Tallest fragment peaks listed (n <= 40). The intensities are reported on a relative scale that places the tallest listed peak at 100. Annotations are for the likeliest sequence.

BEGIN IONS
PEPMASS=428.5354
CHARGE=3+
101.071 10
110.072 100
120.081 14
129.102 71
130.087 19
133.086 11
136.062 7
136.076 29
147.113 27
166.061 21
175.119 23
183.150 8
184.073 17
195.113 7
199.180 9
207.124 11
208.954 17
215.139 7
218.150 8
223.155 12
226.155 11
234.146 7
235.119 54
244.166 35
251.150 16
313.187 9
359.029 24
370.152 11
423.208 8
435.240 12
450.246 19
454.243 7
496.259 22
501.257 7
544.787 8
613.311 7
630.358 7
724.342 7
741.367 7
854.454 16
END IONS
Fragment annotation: [(101.071, "immonium Q"), (110.072, "immonium H"), (129.102, "y1-H2O"), (130.087, "y1-NH3"), (136.076, "immonium Y"), (147.113, "y1"), (195.113, "b2"), (207.124, "PH-CO internal"), (223.155, "HL-CO internal"), (226.155, "y2-H2O"), (235.119, "PH internal"), (244.166, "y2"), (251.150, "HL internal"), (313.187, "y3-H3PO4"), (450.246, "y4-H3PO4"), (496.259, "y8-H3PO4²⁺"), (544.787, "y9-H3PO4²⁺"), (613.311, "y5-H3PO4"), (741.367, "y6-H3PO4"), (854.454, "y7-H3PO4")]
Peptide: PPHLQYHS(+79.97)PK - very strong
Mods: phosphorylation on S8; Formula: C56H83N16O17P; Mass error: -1.2 ppm; Backbone bonds with an ion: 3 of 9; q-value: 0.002; Protein match: HLH transcription factor (sah-2, Q7S6H4); Location: 238-247; Specificity: one end was not made by the enzyme; Order taken from the database: H3-S8

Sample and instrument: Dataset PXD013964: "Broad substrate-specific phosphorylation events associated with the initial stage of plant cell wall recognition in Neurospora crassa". Biological source: Neurospora crassa. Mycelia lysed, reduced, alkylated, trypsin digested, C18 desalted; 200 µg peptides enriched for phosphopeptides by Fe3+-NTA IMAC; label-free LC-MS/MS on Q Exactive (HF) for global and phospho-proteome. Conditions of this sample: strain: FGSC 2489; genotype: wild type; medium: Vogel's salts, pre-grown on 2% sucrose; treatment: D-galacturonic acid + L-rhamnose; dose: 1 mM each; time: 2 minute; extract: IMAC phosphopeptide enrichment. Protease: trypsin.